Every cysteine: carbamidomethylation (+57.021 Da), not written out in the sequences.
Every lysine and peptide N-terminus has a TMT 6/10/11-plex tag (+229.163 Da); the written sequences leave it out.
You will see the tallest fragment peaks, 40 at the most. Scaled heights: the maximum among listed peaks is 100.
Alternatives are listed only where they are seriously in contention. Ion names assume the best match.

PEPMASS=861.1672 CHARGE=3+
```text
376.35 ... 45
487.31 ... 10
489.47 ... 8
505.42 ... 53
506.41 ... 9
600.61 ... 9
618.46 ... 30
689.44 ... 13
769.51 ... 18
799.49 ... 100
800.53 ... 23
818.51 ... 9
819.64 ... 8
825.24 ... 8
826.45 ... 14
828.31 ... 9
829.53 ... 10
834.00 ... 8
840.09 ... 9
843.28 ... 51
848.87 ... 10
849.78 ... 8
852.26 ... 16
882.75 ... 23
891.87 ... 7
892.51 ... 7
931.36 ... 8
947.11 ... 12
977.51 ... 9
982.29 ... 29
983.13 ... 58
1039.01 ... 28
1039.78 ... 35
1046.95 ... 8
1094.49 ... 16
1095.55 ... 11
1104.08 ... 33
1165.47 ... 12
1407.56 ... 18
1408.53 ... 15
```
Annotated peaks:
376.35  y1
487.31  y2-H2O
505.42  y2
506.41  y2 iso1
618.46  y3
689.44  y4
769.51  b12^2
799.49  b5
818.51  y5
826.45  b13^2
843.28  y13^2
882.75  b14^2
891.87  y14^2
947.11  b15^2
1039.01  b17^2
1104.08  b18^2
ID: EVNNIPPTTTQILLEALEK 0.99
Mods: only the fixed ones
Formula: C110[13C]8H199N25[15N]2O36
Calculated monoisotopic mass: 2580.4780 Da
Mass error: +0.7 ppm
Matched intensity: 56%
Backbone bonds with an ion: 9 of 18
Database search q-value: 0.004
Protein: Receptor-type tyrosine-protein phosphatase S (Ptprs, B0V2N1)
Protein positions: 657-675
Protein's organism: Mus musculus
Stretches of unproven order: E1-I5, P7-I12

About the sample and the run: The sample originates from Mus musculus. Recorded for this sample: strain: C2C12; material: myoblast cells; treatment: APEX-galectin-1 proximity labeling; extract: streptavidin enrichment of biotinylated proteins. The protease here was trypsin. Instrument = Orbitrap Fusion; fragmentation = CID. MS2 resolution: low (0.5 m/z tolerance).